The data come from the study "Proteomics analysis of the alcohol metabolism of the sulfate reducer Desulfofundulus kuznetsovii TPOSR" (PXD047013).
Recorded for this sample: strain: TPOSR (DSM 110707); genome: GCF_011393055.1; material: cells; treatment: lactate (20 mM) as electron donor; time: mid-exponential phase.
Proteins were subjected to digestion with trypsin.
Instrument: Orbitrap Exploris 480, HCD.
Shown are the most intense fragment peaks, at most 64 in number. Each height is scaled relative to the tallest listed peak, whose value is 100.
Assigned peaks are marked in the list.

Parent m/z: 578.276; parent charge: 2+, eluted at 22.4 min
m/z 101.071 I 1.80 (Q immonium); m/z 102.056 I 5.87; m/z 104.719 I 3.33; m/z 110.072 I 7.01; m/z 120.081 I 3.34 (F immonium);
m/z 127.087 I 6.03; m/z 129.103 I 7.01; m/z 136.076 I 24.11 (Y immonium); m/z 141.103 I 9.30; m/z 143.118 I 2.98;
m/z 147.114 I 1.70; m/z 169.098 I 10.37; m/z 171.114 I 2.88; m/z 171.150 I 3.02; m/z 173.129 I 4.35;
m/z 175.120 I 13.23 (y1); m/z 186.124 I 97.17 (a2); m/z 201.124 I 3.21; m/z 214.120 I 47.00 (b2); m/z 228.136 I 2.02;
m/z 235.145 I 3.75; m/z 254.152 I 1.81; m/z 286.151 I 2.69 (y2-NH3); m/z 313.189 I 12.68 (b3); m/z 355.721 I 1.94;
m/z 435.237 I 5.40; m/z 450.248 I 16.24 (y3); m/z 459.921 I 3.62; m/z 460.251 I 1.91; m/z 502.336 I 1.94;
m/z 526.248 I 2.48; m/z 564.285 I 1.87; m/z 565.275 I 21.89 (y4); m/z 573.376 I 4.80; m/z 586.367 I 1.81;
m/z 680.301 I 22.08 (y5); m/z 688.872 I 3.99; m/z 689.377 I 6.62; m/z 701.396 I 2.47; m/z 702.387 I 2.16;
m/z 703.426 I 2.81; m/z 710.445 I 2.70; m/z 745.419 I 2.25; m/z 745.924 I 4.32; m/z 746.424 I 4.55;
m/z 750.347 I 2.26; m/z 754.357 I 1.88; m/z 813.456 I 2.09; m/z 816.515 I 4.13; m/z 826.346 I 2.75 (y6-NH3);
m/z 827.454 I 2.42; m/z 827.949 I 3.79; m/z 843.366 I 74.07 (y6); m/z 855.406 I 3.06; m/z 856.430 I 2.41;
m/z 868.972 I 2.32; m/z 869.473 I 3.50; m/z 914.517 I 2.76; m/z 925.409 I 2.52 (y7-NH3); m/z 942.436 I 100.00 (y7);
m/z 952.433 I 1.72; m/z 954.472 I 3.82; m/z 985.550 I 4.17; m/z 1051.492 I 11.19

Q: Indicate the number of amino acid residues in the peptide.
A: Residues: 9.

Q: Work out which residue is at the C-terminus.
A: Arginine (R).

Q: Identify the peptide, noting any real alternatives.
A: NVVYDDFQR - very strong

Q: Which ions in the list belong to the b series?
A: b2 and b3.

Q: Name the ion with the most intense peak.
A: m/z 942.436, ion y7, the last 7 residues (VYDDFQR), charge 1+.

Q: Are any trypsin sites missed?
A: None.

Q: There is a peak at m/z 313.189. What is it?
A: It is b3 at m/z 313.189: the first 3 residues (NVV), charge 1+.